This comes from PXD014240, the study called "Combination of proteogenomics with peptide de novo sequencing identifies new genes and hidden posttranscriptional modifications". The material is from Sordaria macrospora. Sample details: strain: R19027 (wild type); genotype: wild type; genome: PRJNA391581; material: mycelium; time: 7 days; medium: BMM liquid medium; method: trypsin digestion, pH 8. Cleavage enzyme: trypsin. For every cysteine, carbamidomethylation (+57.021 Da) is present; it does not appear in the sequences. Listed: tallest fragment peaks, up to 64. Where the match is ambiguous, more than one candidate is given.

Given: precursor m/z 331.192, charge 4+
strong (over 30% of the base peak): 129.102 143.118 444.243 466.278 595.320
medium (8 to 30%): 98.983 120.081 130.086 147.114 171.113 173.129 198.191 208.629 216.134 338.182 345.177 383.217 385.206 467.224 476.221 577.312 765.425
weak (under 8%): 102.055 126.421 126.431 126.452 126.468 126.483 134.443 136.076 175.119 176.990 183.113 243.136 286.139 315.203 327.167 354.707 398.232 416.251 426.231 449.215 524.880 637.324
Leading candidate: SKEVLGLEYRK
Assignment confidence: 0.99
Mods: none | Chemical formula: C59H100N16O18 | Theoretical neutral mass: 1320.7402 Da | Backbone bonds with an ion: 8 of 10 | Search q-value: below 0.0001 | Protein's organism: Sordaria macrospora | Residues the ladder does not order: S1-K2, Y9-R10
Assignments: E immonium at 102.055, y1-H2O at 129.102, y1-NH3 at 130.086, Y immonium at 136.076, int. LG-CO at 143.118, y1 at 147.114, int. LG at 171.113, b2 at 216.134, int. LE at 243.136, b3-H2O at 327.167, b3 at 345.177, y5++ at 354.707, y6++ at 383.217, a4 at 416.251, b4-H2O at 426.231, b4 at 444.243, int. EYR at 449.215, y3 at 466.278, y4-H2O at 577.312, y4 at 595.320, y6 at 765.425